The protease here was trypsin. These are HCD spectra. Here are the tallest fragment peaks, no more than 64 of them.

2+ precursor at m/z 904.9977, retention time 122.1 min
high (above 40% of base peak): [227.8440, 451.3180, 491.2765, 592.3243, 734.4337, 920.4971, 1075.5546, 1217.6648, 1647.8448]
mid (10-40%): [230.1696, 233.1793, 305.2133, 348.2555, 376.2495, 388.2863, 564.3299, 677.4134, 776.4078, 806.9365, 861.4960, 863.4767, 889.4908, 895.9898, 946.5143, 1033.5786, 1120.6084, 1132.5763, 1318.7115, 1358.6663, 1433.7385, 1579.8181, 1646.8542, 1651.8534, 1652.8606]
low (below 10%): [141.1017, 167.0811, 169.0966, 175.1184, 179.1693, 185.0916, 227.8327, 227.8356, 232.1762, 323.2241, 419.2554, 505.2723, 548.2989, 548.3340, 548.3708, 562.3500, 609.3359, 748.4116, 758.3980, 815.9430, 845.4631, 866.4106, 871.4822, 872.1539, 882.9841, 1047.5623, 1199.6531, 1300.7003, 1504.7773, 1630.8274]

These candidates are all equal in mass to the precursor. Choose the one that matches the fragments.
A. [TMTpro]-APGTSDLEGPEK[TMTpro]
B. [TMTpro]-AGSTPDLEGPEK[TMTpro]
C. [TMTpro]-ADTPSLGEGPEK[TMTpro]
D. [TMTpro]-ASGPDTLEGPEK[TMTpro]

Choice C, [TMTpro]-ADTPSLGEGPEK[TMTpro].

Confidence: confident, 99%
Fragment annotation:
ion	m/z
b2	491.2765
y4	734.4337
y9	1217.6648
b3	592.3243
y6	920.4971
y1	451.3180
b8	1075.5546
y3	677.4134
cleaved tag	305.2133
y10	1318.7115
b6	889.4908
b1	376.2495
precursor-H2O++	895.9898
b5	776.4078
y7	1033.5786
b9	1132.5763
b7	946.5143
b11	1358.6663
y8	1120.6084
a3	564.3299
y5	863.4767
a1	348.2555
a6	861.4960
y11	1433.7385
b6-H2O	871.4822
internal PS-H2O	167.0811
y9++	609.3359
y2-H2O	562.3500
a5	748.4116
internal PS	185.0916
a8	1047.5623
b5-H2O	758.3980
y10-H2O	1300.7003
y5-H2O	845.4631
y9-H2O	1199.6531